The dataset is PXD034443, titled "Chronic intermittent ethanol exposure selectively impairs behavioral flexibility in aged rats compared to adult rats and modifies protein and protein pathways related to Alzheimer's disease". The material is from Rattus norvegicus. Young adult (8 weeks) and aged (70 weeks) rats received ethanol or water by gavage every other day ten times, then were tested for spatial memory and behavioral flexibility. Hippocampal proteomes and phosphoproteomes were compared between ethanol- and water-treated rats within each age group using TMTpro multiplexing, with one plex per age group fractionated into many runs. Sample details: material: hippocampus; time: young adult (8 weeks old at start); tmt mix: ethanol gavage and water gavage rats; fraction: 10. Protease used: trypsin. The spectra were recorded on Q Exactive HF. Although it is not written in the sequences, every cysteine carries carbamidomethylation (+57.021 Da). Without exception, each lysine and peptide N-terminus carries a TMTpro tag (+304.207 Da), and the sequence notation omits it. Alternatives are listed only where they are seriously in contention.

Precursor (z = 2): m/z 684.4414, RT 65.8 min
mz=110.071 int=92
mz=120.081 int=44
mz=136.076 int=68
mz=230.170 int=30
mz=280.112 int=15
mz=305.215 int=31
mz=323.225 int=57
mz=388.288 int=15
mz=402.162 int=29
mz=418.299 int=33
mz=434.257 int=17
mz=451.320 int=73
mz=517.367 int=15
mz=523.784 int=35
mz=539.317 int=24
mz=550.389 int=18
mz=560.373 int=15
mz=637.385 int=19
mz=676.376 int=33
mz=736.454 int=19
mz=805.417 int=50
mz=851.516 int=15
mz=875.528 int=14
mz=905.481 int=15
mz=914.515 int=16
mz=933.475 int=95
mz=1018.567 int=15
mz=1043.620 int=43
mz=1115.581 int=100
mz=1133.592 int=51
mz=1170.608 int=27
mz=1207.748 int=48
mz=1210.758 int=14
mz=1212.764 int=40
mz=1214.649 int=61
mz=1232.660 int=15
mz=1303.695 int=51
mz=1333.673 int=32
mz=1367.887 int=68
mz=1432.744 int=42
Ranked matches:
1. LVAESLK: toss-up, 45%
2. LVSAELK: toss-up, 40%
Annotation, assuming the first: 451.320 is y1 | 851.516 is y5 | 418.299 is b1 | 517.367 is b2 | 305.215 is tag ion